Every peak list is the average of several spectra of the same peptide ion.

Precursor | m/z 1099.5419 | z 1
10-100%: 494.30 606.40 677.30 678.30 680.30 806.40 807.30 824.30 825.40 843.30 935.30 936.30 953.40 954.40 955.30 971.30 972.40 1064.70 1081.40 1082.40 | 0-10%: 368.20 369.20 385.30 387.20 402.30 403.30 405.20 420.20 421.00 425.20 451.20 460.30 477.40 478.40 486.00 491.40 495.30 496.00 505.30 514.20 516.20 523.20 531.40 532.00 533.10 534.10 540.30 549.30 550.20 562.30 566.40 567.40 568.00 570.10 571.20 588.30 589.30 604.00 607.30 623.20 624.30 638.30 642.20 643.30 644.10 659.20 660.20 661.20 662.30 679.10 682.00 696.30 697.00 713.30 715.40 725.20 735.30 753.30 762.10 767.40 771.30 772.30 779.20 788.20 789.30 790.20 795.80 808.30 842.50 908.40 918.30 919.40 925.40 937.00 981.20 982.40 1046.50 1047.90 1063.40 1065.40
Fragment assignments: 494.30 = y(4), 495.30 = y(4) isotope, 606.40 = b(5), 607.30 = b(5) isotope, 659.20 = b(6)-18, 677.30 = b(6), 678.30 = b(6) isotope, 680.30 = y(6), 806.40 = b(7)-18, 824.30 = b(7), 843.30 = y(7), 935.30 = b(8)-18, 953.40 = b(8), 954.40 = b(8) isotope, 971.30 = y(8), 972.40 = y(8) isotope, 1081.40 = parent-18
Proposed sequence: KQYGEAFEK (99%)
Bond coverage: 7 of 8 | Species: Escherichia coli

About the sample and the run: This sample is of Escherichia coli origin. Frag. method: CID. The fragment scans are low resolution (about ±0.5 m/z).